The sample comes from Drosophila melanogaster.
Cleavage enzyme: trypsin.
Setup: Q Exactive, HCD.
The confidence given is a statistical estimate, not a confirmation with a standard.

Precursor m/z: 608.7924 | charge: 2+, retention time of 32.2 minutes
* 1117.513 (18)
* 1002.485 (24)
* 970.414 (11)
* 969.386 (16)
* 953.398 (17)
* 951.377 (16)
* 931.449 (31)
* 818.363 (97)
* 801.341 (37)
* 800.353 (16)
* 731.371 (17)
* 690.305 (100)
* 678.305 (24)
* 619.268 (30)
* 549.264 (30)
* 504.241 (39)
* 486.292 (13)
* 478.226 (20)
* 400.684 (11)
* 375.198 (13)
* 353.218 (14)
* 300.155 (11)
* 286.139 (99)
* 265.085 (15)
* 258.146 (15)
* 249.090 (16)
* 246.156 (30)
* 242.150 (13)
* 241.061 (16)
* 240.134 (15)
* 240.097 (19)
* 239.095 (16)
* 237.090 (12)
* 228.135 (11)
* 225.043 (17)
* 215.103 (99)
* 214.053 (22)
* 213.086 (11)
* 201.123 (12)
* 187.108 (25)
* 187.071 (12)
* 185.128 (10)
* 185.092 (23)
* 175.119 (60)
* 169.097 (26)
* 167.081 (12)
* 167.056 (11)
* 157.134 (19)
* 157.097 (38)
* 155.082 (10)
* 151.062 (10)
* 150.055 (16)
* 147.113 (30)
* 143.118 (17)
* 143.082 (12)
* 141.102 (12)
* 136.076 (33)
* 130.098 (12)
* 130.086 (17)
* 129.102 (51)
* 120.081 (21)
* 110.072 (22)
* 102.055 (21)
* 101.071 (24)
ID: VN(deam)ALQADEEAR
Confidence: very high, 99%
Calculated mass: 1215.5731 Da | Mass error: -2.4 ppm | Intensity explained: 54% | Bonds covered: 10 of 10 | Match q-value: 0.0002 | Source protein: Transcription initiation factor TFIID subunit 2 (Taf2, Q24325) | Position in protein: 1091-1101
Peak labels: [(101.071, "imm Q"), (102.055, "imm E"), (157.134, "internal-AL-CO"), (175.119, "y1"), (185.128, "internal-AL"), (187.071, "internal-N(deam)A"), (187.108, "a2"), (215.103, "b2"), (242.150, "internal-LQ"), (246.156, "y2"), (258.146, "a3"), (286.139, "b3"), (300.155, "internal-N(deam)AL"), (375.198, "y3"), (400.684, "y7-H2O++"), (504.241, "y4"), (619.268, "y5"), (690.305, "y6"), (800.353, "y7-H2O"), (801.341, "y7-NH3"), (818.363, "y7"), (931.449, "y8"), (1002.485, "y9"), (1117.513, "y10")]